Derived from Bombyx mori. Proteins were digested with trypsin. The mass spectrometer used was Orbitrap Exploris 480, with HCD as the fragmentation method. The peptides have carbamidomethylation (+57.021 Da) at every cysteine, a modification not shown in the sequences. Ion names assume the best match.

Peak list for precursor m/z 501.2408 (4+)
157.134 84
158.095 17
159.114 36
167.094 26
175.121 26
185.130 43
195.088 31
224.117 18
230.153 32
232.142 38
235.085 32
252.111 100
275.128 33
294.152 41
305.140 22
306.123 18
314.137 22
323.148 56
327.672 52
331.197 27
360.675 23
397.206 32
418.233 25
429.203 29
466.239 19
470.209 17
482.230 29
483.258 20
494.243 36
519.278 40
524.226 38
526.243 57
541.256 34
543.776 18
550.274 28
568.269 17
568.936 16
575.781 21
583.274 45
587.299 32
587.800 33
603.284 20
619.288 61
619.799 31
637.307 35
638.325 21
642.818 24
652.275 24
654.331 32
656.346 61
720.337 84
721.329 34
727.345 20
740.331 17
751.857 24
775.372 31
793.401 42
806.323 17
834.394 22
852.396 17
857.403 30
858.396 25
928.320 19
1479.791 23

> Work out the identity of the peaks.
157.134 = a2+, 720.337 = y6+, 619.288 = y11++, 526.243 = y9++, 323.148 = int ANH, 583.274 = y5+, 185.130 = b2+, 793.401 = y7-CH4SO+, 294.152 = y2+, 519.278 = y5-CH4SO+, 494.243 = y9-CH4SO++, 637.307 = b6+, 587.800 = y11-CH4SO++ M+1, 230.153 = y2-CH4SO+, 397.206 = y7-CH4SO++, 587.299 = y11-CH4SO++, 857.403 = y7+, 482.230 = y4+, 429.203 = y7++, 550.274 = b5+, 331.197 = y3-CH4SO+, 418.233 = y4-CH4SO+, 751.857 = b14-H2O++, 360.675 = y6++, 834.394 = b8-H2O+, 575.781 = y10++, 543.776 = y10-CH4SO++, 852.396 = b8+

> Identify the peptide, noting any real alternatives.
{"IANHNSQSVGHHHTSTM[+15.9949]K": 0.99}

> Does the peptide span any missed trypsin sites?
Missed cleavages: none.